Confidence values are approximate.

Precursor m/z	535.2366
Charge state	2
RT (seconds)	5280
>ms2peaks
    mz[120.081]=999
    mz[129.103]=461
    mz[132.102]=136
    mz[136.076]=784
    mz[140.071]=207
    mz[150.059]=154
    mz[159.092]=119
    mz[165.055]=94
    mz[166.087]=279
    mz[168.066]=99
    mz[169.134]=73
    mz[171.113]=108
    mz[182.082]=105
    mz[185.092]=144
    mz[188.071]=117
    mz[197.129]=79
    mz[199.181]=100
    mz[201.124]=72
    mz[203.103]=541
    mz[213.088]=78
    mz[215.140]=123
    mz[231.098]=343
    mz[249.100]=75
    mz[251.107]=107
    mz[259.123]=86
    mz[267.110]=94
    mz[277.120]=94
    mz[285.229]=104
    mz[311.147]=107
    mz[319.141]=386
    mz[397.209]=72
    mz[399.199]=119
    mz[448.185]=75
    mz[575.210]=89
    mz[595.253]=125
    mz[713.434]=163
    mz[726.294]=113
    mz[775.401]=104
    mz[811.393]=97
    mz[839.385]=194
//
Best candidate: TELMFEHY
Probability: 99%
Alternatives: none in contention
Calculated monoisotopic mass: 1068.4586 Da
Precursor error: +0.0 ppm
Protein: Actin-like protein 6A (ACTL6A, O96019)
Location: 137-144
Order not shown by the fragments: T1-E2
Fragment ions:
120.081: imm(F)
136.076: imm(Y)
182.082: y1+
203.103: a2+
213.088: b2-H2O+
231.098: b2+
249.100: internal EH-H2O
267.110: internal EH
277.120: internal FE
319.141: y2+
448.185: y3+
595.253: y4+
726.294: y5+
839.385: y6+

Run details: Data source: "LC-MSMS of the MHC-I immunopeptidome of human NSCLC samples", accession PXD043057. Sample origin: Homo sapiens. The sample: material: lung tumor tissue; clinical group: non-small cell lung carcinoma; extract: MHC class I immunoprecipitation (W6/32), eluted peptides. Was there a digestion step? No, the peptides were measured without protease treatment. Instrument: orbitrap.